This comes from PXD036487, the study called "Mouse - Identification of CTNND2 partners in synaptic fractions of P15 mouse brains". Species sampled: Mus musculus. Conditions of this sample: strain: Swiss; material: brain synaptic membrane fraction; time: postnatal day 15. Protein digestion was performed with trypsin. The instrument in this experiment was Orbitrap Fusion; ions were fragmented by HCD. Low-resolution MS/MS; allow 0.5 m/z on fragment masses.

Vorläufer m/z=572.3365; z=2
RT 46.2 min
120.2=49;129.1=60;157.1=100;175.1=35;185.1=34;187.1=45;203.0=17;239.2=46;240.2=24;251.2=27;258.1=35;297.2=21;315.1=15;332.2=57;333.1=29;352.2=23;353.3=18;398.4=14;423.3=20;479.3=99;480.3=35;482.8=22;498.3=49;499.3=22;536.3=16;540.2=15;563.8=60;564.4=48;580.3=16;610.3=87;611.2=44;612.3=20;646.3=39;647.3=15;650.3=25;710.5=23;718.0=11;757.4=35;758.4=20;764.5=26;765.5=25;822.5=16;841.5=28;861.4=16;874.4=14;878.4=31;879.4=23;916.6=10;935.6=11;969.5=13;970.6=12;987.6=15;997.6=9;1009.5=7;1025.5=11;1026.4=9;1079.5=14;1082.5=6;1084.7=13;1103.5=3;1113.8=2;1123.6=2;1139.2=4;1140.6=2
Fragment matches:
175.1  y1
646.3  y5
874.4  y7
987.6  y8
498.3  b4
710.5  b6
841.5  b7
969.5  b8
157.1  y1-H2O
129.1  a1
563.8  precursor-H2O^2
499.3  b4+i
647.3  y5+i
Proposed peptides:
#1 RIIDIVMQR | 99%
PTMs: none | Formula: C49H90N16O13S | Precursor mass error: -0.8 ppm | Explained intensity: 28% | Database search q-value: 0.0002 | Source protein: Kinesin-like protein KIF21B (Kif21b, Q9QXL1) | Location: 923-931 | Order taken from the database: I3-D4, I5-V6